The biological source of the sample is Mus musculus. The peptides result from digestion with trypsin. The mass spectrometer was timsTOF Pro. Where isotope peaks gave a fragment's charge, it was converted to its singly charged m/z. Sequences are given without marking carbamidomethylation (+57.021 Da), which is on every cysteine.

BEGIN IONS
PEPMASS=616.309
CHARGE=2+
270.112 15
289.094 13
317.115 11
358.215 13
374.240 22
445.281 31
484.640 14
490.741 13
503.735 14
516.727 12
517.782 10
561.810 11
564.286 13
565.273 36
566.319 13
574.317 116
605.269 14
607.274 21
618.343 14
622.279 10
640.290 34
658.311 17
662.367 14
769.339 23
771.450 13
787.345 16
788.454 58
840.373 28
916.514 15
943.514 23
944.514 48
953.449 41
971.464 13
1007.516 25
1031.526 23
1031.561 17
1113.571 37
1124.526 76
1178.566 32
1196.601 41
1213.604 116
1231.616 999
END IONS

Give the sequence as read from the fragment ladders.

Precursor m/z 616.309, charge 2+, neutral mass 1230.603 Da.

Reading from the C-terminal end, the y series starts at water plus a proton (19.018):
y? 374.240: +355.222 = a stretch of undetermined residues
y? 445.281: +71.041 = A
y? 574.317: +129.036 = E
y? 788.454: +214.137 = a mass that would fit L/I + T
y? 916.514: +128.060 = Q
y? 1031.526: +115.012 = D
Subtracting the last y ion from MH+: 200.08 = a mass that would fit A + E

b ladder from the N-terminus, baseline proton = 1.007:
b? 658.311: +657.304 = a stretch of undetermined residues
b? 787.345: +129.034 = E
b? 971.464: +184.119 = a mass that would fit A + L/I
Between the last b ion and the whole peptide (MH+ - H2O): 242.14 = a mass that would fit E + L/I, or K + N

From b 971.464, y 374.240 and the neutral mass: 113.09 = L/I

Reading, N- to C-terminus: <200.08>DQ<214.137>EAL<242.14> (unresolved stretches are given as masses). Each L may be isoleucine.

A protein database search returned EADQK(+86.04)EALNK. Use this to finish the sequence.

Gap 200.08 -> EA (200.080)
Gap 214.137 -> K(+86.04) (214.132)
Gap 242.14 -> NK (242.138)
Its calculated mass is 1230.609 Da, and the precursor gives 1230.603.

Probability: 90%
Identified fragments: y(3) 374.240, y(4) 445.281, y(5) 574.317, b(5)-H2O 640.290, b(5) 658.311, b(6)-H2O 769.339, b(6) 787.345, y(6) 788.454, b(7)-H2O 840.373, y(7) 916.514, b(8)-H2O 953.449, b(8) 971.464, y(8) 1031.526, precursor 1231.616